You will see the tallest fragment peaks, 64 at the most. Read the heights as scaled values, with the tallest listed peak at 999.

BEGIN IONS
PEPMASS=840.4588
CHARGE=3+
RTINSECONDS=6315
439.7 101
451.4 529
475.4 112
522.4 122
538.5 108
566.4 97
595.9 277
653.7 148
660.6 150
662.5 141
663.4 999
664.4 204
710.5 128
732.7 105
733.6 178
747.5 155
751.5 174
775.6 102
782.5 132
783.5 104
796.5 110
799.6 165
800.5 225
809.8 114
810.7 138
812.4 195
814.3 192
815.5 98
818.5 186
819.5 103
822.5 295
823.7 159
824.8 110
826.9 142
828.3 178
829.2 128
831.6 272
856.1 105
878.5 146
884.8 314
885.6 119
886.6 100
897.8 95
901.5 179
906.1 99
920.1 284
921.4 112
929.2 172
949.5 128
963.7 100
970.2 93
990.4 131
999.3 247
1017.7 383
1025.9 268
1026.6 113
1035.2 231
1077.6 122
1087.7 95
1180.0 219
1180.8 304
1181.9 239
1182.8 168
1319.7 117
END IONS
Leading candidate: [TMTpro]-TNQVMAQIELWTHPDK[TMTpro] (confidence 0.99)
Modified residues: a TMTpro tag on the N-terminus and a TMTpro tag on K16
Chemical formula: C100[13C]14H181N25[15N]4O32S
Calculated mass: 2518.3499 Da
Error: +1.8 ppm
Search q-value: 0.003
From protein: Adenosylhomocysteinase (Ahcy, P10760)
Protein positions: 363-378
Specificity: one end was not made by the enzyme
Assignments: y1 451.4 | y2 566.4 | y3 663.4 | y4 800.5 | y5 901.5 | y6 1087.7 | b4 747.5 | b5 878.5 | b6 949.5 | b7 1077.6 | b8++ 595.9 | b9 1319.7 | b9++ 660.6 | b13++ 929.2 | b15++ 1035.2 | y4-H2O 782.5 | y3 isotope 664.4

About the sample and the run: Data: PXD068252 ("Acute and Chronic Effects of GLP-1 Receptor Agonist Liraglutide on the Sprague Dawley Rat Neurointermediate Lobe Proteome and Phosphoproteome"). This sample is of Rattus norvegicus origin. Sample details: material: neurointermediate lobe of pituitary; strain: Sprague Dawley; fraction: 12. The enzyme used for digestion was trypsin. The measurements used Orbitrap Fusion Lumos as the mass spectrometer and CID for fragmentation. Expect fragment mass errors of up to 0.5 m/z.